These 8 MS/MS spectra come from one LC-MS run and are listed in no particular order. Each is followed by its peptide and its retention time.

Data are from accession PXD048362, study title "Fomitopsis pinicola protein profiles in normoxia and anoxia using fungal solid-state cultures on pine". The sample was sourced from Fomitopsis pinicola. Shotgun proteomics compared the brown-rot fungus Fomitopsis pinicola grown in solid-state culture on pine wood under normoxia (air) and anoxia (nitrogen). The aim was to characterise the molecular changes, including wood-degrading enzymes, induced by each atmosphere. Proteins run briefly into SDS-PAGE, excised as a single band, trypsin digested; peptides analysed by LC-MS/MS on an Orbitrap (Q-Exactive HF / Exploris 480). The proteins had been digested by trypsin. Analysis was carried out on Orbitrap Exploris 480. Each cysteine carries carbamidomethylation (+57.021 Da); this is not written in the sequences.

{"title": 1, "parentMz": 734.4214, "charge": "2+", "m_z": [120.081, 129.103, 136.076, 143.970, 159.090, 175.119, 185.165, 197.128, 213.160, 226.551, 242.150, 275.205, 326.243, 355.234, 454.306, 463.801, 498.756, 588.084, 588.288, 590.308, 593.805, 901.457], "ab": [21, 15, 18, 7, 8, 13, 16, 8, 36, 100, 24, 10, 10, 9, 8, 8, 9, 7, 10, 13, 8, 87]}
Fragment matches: y1 (175.119), y5 (590.308), y8 (901.457), b2 (213.160), b3 (326.243), b4 (454.306), a2 (185.165), internal PV (197.128), internal LQ (242.150), internal LLQ (355.234)
Call: VLLQIPVDVQMGR
Confidence in the match: 99%
Other candidates: nothing close
Retention time: 81.8 min

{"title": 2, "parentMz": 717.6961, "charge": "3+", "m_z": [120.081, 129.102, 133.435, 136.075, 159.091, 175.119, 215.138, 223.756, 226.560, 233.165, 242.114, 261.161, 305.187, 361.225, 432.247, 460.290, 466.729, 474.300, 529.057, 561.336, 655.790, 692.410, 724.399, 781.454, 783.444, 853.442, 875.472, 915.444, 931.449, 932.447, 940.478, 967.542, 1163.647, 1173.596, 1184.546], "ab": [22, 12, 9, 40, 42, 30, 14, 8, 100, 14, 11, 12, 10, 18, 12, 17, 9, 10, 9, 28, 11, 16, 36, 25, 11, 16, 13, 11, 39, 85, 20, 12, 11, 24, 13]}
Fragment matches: y1 (175.119), y4 (460.290), y5 (561.336), y6 (724.399), y7 (853.442), y8 (940.478), y10 (1184.546), b7 (781.454), b8 (967.542), b16^2 (932.447), b6-H2O (692.410), internal TL (215.138), Imm-Y (136.075), Imm-W (159.091)
Call: ETLRPIAWDESEYTTALR
Confidence in the match: 99%
Other candidates: nothing close
Retention time: 69.4 min

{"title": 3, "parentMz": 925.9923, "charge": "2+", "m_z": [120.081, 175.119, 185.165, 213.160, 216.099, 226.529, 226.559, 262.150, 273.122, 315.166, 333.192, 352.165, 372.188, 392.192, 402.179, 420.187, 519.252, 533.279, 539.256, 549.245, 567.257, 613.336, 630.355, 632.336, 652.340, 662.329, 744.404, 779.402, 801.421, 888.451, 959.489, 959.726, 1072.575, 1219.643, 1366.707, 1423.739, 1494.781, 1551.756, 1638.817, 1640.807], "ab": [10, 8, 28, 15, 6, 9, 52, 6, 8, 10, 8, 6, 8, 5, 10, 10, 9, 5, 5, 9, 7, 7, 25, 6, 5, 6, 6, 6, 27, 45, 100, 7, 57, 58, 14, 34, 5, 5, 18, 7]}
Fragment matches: y1 (175.119), y2 (262.150), y3 (333.192), y6 (630.355), y7 (744.404), y8 (801.421), y9 (888.451), y10 (959.489), y11 (1072.575), y12 (1219.643), y13 (1366.707), y14 (1423.739), y15 (1494.781), y17 (1638.817), b2 (213.160), b7 (632.336), b8 (779.402), y6-NH3 (613.336), a2 (185.165), internal SGA (216.099), internal GFF (352.165), Imm-F (120.081)
Call: VISGAGFFIASGNPSLASR
Confidence in the match: 99%
Other candidates: nothing close
Retention time: 76.6 min

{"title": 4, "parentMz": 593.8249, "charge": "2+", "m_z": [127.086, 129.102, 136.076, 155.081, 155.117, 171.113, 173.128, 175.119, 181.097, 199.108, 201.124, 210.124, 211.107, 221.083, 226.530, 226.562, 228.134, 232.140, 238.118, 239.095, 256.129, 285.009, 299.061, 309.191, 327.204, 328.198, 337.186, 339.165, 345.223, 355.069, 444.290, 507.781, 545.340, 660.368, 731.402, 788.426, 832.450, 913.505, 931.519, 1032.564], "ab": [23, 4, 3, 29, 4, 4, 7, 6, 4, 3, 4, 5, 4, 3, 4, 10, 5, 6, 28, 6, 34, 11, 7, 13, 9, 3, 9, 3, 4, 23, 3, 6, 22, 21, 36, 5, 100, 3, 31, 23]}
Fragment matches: y1 (175.119), y2 (232.140), y3 (345.223), y4 (444.290), y5 (545.340), y6 (660.368), y7 (731.402), y8 (832.450), y9 (931.519), y10 (1032.564), b2 (155.081), b3 (256.129), y3-NH3 (328.198), y9-H2O (913.505), y10-H2O^2 (507.781), b3-H2O (238.118), b4-H2O (337.186), a2 (127.086), a3 (228.134), internal IG (171.113), internal TV-CO (173.128), internal PT-H2O (181.097), internal PT (199.108), internal TV (201.124)
Call: GPTVTADTVIGR
Confidence in the match: 99%
Other candidates: nothing close
Retention time: 39.6 min

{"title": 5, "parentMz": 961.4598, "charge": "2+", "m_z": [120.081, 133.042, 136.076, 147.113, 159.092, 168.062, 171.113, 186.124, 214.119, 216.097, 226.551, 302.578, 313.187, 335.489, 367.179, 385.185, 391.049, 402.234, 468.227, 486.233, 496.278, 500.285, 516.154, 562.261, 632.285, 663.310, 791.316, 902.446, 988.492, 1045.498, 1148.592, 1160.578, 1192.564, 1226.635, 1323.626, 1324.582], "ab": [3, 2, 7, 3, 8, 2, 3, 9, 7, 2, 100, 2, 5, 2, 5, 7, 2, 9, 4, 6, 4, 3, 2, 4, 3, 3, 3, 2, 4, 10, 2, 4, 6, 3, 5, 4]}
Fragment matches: y1 (147.113), y4 (402.234), y5 (562.261), y6 (663.310), y10 (1045.498), y11 (1192.564), b3 (385.185), b4 (486.233), b3-H2O (367.179), b4-H2O (468.227), a2 (171.113), Imm-F (120.081), Imm-C(cam) (133.042), Imm-W (159.092)
Call: TPWTIMFGPDLTCPGTK
Confidence in the match: 99%
Other candidates: nothing close
Retention time: 93.2 min

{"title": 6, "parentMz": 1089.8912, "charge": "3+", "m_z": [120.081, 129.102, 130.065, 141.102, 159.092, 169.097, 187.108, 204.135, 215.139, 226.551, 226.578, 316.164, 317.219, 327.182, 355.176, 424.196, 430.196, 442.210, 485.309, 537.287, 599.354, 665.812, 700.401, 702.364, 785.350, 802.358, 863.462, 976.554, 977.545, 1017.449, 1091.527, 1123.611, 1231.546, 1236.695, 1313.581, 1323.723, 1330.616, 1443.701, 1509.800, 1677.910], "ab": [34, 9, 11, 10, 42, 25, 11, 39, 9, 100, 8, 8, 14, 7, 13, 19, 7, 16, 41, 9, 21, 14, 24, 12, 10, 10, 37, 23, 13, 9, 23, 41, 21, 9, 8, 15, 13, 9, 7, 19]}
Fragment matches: y2 (204.135), y3 (317.219), y5 (485.309), y6 (599.354), y7 (700.401), y8 (863.462), y9 (976.554), y10 (1123.611), y11 (1236.695), y12 (1323.723), y13 (1509.800), y15 (1677.910), b8 (802.358), b10 (1017.449), b12 (1231.546), b13 (1330.616), b14 (1443.701), y1-H2O (129.102), y2-NH3 (187.108), b13-NH3 (1313.581), a2 (215.139), internal PA-CO (141.102), internal PA (169.097), internal FPA (316.164), internal PAW (355.176), internal NTVD (430.196), internal PAWS (442.210), internal PAWSIF (702.364), Imm-F (120.081), Imm-W (159.092)
Call: EISSDGNVNTVDVIFPAWSIFLYTNPAIGK
Confidence in the match: 99%
Other candidates: nothing close
Retention time: 99.2 min

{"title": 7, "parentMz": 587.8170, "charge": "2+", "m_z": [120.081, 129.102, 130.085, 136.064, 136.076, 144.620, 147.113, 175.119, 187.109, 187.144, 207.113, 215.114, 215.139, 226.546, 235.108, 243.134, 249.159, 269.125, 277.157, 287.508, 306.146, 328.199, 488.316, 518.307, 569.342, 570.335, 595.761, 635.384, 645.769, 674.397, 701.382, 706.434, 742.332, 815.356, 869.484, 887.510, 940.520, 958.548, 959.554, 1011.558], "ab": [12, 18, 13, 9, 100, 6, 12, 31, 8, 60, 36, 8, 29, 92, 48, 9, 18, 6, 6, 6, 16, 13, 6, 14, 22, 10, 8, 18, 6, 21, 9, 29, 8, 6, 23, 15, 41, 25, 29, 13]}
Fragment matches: y1 (175.119), y4 (488.316), y5 (635.384), y7 (869.484), y8 (940.520), y9 (1011.558), b2 (235.108), b3 (306.146), a2 (207.113), Imm-F (120.081), Imm-Y (136.076)
Call: YAAYAFTVIR
Confidence in the match: 99%
Other candidates: nothing close
Probably co-isolated: TLAGGVGVPFVR (2+, m/z 586.84): b2 (215.139), y4 (518.307), y6 (674.397), y9 (887.510), y10 (958.548)
Retention time: 64.7 min

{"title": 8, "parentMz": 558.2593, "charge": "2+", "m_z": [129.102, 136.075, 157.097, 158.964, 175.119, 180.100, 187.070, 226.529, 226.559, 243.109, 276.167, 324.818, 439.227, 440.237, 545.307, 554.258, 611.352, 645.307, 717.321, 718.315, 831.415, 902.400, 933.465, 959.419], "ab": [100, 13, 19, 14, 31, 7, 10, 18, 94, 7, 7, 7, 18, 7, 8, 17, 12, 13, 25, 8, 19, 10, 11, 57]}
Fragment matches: y1 (175.119), y2 (276.167), y3 (439.227), y4 (554.258), y5 (717.321), y7 (902.400), y8 (959.419), b2 (157.097), a2 (129.102), internal GGQ (243.109), Imm-Y (136.075)
Call: GVGGQYDYTR
Confidence in the match: 99%
Other candidates: nothing close
Retention time: 23.1 min